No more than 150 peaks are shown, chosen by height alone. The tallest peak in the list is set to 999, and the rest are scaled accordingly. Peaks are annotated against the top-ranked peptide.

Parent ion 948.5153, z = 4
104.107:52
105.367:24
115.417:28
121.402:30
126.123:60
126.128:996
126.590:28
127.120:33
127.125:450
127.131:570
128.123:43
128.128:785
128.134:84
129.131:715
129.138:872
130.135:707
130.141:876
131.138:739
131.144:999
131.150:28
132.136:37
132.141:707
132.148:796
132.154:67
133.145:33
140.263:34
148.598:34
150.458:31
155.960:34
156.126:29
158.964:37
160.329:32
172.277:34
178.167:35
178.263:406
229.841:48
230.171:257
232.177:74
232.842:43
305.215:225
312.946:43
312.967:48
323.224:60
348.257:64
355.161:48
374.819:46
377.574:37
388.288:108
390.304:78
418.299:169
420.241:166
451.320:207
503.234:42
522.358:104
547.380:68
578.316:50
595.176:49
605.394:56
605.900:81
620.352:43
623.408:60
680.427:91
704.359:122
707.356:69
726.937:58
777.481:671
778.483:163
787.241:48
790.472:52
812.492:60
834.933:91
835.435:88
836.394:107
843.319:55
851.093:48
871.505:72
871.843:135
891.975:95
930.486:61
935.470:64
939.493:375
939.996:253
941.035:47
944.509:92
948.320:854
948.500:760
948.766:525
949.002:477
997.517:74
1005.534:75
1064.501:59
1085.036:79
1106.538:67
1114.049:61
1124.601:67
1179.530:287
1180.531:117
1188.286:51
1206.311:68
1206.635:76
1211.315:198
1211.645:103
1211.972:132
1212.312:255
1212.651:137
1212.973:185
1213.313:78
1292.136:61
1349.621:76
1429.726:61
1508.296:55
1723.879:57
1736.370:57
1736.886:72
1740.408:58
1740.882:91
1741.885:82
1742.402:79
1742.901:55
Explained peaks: y1 (451.320) | y2 (522.358) | y3 (623.408) | y4 (680.427) | y5 (777.481) | y6²⁺ (605.394) | y8²⁺ (726.937) | y12²⁺ (941.035) | y16³⁺ (871.505) | y23³⁺ (1124.601) | b1 (420.241) | b3 (578.316) | b4 (707.356) | b5 (836.394) | b6 (935.470) | b7 (1064.501) | b8 (1179.530) | b10²⁺ (834.933) | b14²⁺ (1085.036) | b19³⁺ (1005.534) | tag ion (305.215) | reporter (126.123) | reporter (126.128) | reporter (127.120) | reporter (127.125) | reporter (127.131) | reporter (128.123) | reporter (128.128) | reporter (128.134) | reporter (129.131) | reporter (129.138) | reporter (130.135) | reporter (130.141) | reporter (131.138) | reporter (131.144) | reporter (131.150) | reporter (132.136) | reporter (132.141) | reporter (132.148) | reporter (132.154) | reporter (133.145) | y6²⁺+i (605.900) | y5+i (778.483) | b10²⁺+i (835.435) | y16³⁺+i (871.843) | b8+i (1180.531)
Plausible peptides:
1. (tmtpro)-DTGEEVEDGK(tmtpro)IEEEGLNEK(tmtpro)PGTAK(tmtpro) (confidence 99%)
Modifications: a TMTpro tag on the N-terminus, a TMTpro tag on K10, a TMTpro tag on K19 and a TMTpro tag on K24 | Molecular formula: C138[13C]28H272N32[15N]8O58 | Error: +1.4 ppm | Bond coverage: 17 of 23 | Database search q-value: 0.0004 | Organism: Mus musculus | Precursor neutral mass: 3790.032 Da | Order not fixed by the main ion series: T2-G3, G9-K10, I11-E12, G15-L16, N17-E18

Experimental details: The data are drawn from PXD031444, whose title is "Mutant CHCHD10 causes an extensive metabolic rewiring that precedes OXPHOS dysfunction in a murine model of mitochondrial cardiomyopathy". Derived from Mus musculus. The study asks how mutant CHCHD10 drives metabolic rewiring and the mitochondrial integrated stress response in the heart before bioenergetic failure. Heart tissue from CHCHD10 knock-in mutant mice and wild-type controls was profiled by proteomics. Recorded for this sample: material: heart. The protease used was trypsin. Instrument: Orbitrap Fusion Lumos, HCD.